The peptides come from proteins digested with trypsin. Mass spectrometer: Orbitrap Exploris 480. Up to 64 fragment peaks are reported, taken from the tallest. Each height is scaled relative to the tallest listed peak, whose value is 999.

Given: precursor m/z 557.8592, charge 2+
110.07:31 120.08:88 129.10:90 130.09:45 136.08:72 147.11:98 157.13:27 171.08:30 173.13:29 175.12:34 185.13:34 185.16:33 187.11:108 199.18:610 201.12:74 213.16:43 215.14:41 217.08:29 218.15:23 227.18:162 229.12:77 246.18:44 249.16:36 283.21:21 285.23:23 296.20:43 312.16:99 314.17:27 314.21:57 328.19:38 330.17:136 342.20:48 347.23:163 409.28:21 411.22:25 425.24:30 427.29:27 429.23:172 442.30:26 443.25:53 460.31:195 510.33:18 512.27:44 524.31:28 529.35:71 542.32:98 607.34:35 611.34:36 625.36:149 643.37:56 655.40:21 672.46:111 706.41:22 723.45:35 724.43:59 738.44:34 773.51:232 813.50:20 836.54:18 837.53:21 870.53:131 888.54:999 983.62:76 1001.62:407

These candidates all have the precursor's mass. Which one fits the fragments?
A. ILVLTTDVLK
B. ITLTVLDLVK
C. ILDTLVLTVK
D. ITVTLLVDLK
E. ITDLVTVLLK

Best fit: C

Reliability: very high, 98%
Fragment ions:
ion	m/z
y8	888.54
a2	199.18
y9	1001.62
y7	773.51
y4	460.31
internal-DTLV	429.23
y3	347.23
b2	227.18
internal-LDT	330.17
y8-H2O	870.53
y6	672.46
internal-LDT-H2O	312.16
y1	147.11
y1-H2O	129.10
internal-LD	229.12
y9-H2O	983.62
internal-TV	201.12
a3	314.21
b4	443.25
b3	342.20
y1-NH3	130.09
y2	246.18
internal-LV	213.16
internal-TL	215.14
internal-LV-CO	185.16
b4-H2O	425.24
internal-TV-CO	173.13
internal-DT	217.08
internal-TLVL	427.29
y4-H2O	442.30
b6	655.40